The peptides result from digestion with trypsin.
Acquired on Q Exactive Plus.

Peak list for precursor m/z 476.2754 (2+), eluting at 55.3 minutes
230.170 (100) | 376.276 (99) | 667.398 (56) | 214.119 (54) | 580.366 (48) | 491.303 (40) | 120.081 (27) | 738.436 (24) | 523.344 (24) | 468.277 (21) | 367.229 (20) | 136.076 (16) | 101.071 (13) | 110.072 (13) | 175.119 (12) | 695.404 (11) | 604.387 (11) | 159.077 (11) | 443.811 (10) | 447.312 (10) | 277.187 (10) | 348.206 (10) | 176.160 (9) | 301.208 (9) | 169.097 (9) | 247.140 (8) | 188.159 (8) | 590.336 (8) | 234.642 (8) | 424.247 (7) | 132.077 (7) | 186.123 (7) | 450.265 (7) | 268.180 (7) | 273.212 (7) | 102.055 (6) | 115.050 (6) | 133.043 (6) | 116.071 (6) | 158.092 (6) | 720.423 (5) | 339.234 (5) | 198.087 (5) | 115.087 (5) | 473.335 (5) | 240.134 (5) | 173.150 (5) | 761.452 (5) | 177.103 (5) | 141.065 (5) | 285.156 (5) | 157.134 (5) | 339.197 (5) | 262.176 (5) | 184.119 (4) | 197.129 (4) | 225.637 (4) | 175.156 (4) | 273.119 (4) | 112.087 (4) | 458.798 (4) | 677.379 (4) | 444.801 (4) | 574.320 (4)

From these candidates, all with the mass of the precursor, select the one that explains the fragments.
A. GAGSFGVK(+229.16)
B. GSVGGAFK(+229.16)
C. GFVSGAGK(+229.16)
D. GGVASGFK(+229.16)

Selected: D, GGVASGFK(+229.16). Counting the matched b and y ions gives 2 for A, 2 for B, 1 for C and 8 for D.

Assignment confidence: confident
Fragment matches:
mz,ion
115.050,b2
120.081,immonium F
141.065,int(AS-H2O)
159.077,int(AS)
186.123,a3
214.119,b3
230.170,cleaved tag
285.156,b4
376.276,y1
523.344,y2
580.366,y3
667.398,y4
720.423,y5-H2O
738.436,y5